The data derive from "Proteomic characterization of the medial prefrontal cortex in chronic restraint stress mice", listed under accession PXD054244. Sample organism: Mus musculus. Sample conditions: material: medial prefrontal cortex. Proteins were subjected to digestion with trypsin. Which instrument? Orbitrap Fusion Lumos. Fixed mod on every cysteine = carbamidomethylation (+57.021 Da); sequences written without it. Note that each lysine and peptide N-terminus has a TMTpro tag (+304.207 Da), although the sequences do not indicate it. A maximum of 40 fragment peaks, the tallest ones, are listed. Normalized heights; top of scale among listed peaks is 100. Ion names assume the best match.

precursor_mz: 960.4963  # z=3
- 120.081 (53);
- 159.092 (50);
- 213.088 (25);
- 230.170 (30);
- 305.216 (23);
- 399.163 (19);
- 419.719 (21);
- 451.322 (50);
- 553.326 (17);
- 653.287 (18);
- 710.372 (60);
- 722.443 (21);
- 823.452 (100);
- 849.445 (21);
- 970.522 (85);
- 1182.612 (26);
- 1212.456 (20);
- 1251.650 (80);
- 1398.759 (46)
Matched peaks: {"823.45": "b4", "970.52": "b5", "1251.65": "y8", "710.37": "b3", "120.08": "imm(F)", "159.09": "imm(W)", "451.32": "y1", "1182.61": "b7", "213.09": "int. PD", "305.22": "intact tag", "849.45": "y11++", "722.44": "y3", "553.33": "a2"}
Top hit: FEELFPDWIFPSESERDK (confidence 0.90)
Modifications: only the fixed ones; Monoisotopic mass: 2878.4675 Da; Precursor mass error: -0.1 ppm; Intensity explained: 80%; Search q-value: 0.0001